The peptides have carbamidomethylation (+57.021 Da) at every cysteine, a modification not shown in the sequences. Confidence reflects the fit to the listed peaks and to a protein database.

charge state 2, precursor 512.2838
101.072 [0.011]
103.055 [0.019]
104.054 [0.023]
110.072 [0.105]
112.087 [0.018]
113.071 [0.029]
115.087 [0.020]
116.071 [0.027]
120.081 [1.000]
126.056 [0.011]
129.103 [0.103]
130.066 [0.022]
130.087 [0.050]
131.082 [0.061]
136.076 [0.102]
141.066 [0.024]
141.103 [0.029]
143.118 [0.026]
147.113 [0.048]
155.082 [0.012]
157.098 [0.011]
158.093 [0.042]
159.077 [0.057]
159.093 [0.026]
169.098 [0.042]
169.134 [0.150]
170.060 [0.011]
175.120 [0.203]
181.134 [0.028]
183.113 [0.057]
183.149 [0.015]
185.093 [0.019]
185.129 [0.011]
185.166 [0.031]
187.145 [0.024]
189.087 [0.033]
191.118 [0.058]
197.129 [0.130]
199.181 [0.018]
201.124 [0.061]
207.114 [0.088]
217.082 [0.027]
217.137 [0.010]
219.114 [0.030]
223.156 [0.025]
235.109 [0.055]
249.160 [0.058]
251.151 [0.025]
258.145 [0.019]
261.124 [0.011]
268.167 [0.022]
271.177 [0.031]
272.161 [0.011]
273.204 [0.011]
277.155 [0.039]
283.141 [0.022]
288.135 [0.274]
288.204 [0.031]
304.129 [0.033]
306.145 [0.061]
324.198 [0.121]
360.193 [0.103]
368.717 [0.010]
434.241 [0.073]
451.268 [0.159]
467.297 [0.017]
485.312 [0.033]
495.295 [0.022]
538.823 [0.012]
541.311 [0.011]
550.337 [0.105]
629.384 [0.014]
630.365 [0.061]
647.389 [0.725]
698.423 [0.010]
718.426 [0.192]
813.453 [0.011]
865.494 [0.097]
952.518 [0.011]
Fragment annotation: 175.120 -> y1 +R, 288.204 -> y2 +L, 451.268 -> y3 +Y, 550.337 -> y4 +V, 647.389 -> y5 +P, 324.198 -> y5++, 718.426 -> y6 +A, 865.494 -> y7 +F, 952.518 -> y8 +S, 159.077 -> b2 +AS, 306.145 -> b3 +F, 158.093 -> y1-NH3, 271.177 -> y2-NH3, 434.241 -> y3-NH3, 630.365 -> y5-NH3, 141.066 -> b2-H2O, 288.135 -> b3-H2O, 131.082 -> a2, 141.103 -> internal AP-CO, 169.098 -> internal AP, 169.134 -> internal PV-CO, 191.118 -> internal FA-CO, 197.129 -> internal PV, 207.114 -> internal SF-CO, 219.114 -> internal FA, 235.109 -> internal SF, 249.160 -> internal YL-CO, 268.167 -> internal APV, 277.155 -> internal YL, 360.193 -> internal PVY, 112.087 -> Imm-R-NH3, 120.081 -> Imm-F, 136.076 -> Imm-Y
Best candidate: ASFAPVYLR, very high
Modifications: none; Elemental formula: C49H74N12O12; Error: -1.8 ppm; Bonds covered: 8 of 8; Organism: Neurospora crassa; Order not shown by the fragments: none

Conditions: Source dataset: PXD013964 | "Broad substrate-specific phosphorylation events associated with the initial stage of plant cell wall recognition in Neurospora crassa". Source organism: Neurospora crassa. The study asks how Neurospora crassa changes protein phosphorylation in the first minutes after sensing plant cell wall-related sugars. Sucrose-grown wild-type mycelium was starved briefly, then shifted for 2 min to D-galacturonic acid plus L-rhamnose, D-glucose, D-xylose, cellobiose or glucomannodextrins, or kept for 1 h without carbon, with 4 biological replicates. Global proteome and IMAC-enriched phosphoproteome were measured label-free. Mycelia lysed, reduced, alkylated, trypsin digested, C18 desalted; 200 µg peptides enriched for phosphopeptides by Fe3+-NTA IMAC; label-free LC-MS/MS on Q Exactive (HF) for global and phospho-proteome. Sample conditions: strain: FGSC 2489; genotype: wild type; medium: Vogel's salts, pre-grown on 2% sucrose; treatment: cellobiose; dose: 0.5%; time: 2 minute. The protein sample was treated with trypsin for digestion.